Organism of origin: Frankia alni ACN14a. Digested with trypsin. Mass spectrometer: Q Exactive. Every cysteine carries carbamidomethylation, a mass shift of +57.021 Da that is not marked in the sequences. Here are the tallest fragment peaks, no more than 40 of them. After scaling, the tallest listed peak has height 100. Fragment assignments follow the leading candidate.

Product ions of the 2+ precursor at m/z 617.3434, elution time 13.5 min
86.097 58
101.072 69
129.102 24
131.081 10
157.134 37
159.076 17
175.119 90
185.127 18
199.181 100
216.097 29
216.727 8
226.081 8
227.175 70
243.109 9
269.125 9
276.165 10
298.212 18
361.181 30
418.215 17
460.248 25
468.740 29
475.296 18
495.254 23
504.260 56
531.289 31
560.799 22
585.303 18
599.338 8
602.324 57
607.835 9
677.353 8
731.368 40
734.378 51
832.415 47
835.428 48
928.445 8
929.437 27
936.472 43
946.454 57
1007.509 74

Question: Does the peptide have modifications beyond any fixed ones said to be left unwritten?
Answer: No, there is none to report.

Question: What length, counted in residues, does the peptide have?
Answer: Residues: 12.

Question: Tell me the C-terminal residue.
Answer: R (arginine).

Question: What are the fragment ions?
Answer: y1 +R (175.12) | y4 +KTA (475.30) | y6 +SD (677.35) | y7 +G (734.38) | y8 +T (835.43) | y8++ (418.22) | y9 +T (936.47) | y9++ (468.74) | y10 +A (1007.51) | y10++ (504.26) | y11++ +L (560.80) | b2 +LL (227.18) | b3 +A (298.21) | y10-H2O++ (495.25) | a2 (199.18) | int. TG-CO (131.08) | int. LA-CO (157.13) | int. TG (159.08) | int. LA (185.13) | imm(L/I) (86.10)

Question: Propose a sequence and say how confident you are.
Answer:
- LLATTGSDKTAR (confidence 99%)